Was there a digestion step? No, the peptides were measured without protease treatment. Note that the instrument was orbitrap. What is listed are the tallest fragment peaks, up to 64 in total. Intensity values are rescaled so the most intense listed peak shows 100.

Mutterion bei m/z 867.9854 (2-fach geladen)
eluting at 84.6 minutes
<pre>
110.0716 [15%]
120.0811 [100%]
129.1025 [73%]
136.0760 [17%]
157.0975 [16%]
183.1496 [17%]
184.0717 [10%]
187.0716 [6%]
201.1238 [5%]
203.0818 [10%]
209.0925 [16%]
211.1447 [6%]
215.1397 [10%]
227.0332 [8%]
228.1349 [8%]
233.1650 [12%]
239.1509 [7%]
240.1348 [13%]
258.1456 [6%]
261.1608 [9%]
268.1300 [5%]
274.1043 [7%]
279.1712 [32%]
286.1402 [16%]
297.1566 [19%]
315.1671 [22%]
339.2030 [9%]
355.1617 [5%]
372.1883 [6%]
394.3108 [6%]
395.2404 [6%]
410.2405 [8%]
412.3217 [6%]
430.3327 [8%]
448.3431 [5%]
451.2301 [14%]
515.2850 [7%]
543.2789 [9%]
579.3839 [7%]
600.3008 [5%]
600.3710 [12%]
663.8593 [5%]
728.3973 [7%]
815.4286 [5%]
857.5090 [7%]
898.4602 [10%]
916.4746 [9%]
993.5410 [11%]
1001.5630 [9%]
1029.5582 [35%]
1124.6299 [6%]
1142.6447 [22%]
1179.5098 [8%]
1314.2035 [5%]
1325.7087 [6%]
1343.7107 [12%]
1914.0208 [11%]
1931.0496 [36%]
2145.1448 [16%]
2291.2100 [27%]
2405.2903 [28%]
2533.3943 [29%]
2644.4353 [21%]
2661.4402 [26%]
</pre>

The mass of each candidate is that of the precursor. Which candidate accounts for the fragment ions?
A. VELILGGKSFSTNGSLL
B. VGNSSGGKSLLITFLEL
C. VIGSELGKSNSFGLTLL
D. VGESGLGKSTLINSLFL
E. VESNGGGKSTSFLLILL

D.

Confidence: 99%
Explained peaks:
* 279.17 = y2
* 157.10 = b2
* 286.14 = b3
* 543.28 = b6
* 600.30 = b7
* 728.40 = b8
* 815.43 = b9
* 916.47 = b10
* 1029.56 = b11
* 515.29 = b11 2+
* 1142.64 = b12
* 1343.71 = b14
* 261.16 = y2-H2O
* 268.13 = b3-H2O
* 355.16 = b4-H2O
* 898.46 = b10-H2O
* 1124.63 = b12-H2O
* 1325.71 = b14-H2O
* 129.10 = a2
* 258.15 = a3
* 1001.56 = a11
* 187.07 = internal GE
* 201.12 = internal SL
* 215.14 = internal TL
* 228.13 = internal IN
* 274.10 = internal GES
* 297.16 = internal INS-H2O
* 315.17 = internal INS
* 120.08 = imm F